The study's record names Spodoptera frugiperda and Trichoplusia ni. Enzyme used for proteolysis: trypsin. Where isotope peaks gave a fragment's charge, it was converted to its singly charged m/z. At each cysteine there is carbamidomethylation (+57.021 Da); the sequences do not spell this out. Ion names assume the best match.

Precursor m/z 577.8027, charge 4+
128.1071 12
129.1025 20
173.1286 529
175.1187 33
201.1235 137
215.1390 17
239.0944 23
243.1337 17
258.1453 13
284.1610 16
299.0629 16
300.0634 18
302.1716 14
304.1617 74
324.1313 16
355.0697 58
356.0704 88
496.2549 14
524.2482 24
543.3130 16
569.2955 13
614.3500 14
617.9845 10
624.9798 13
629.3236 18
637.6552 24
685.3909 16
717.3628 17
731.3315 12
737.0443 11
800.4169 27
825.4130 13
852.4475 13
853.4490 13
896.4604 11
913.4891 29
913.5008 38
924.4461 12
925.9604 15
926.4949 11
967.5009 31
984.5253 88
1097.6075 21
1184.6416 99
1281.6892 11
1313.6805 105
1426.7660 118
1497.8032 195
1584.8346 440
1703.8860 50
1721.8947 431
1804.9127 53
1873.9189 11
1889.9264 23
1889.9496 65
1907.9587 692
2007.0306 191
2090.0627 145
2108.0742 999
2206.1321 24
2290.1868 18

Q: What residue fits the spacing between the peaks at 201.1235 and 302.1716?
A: Observed difference: 101.0481. Matching residue: threonine (T). Residue mass: 101.0477.

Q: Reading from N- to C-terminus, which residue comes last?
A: R (arginine).

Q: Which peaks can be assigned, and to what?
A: {"y1": 175.1187, "y2": 304.1617, "y5": 629.3236, "y8": 913.4891, "y9": 984.5253, "y10": 1097.6075, "y11": 1184.6416, "y12": 1313.6805, "y13": 1426.7660, "y14": 1497.8032, "y15": 1584.8346, "y16": 1721.8947, "y18": 1907.9587, "y19": 2007.0306, "y20": 2108.0742, "b2": 201.1235, "b3": 302.1716, "y8-NH3": 896.4604, "y9-NH3": 967.5009, "y16-H2O": 1703.8860, "y16-H2O++": 852.4475, "y18-H2O": 1889.9496, "y20-H2O": 2090.0627, "b3-H2O": 284.1610, "b6-H2O": 569.2955, "a2": 173.1286, "internal LE-CO": 215.1390, "internal LE": 243.1337, "internal TVG": 258.1453, "internal GEH": 324.1313}

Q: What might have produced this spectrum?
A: TVTVGEHSALESLAAGRPVEER - 0.99

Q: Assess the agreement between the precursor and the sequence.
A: From the calculated m/z, 577.8027, an error of -0.1 ppm follows.

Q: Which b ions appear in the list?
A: b2 and b3.

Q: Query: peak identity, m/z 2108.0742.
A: m/z 2108.0742 is assigned as y20, that is, the last 20 residues (TVGEHSALESLAAGRPVEER), charge 1+.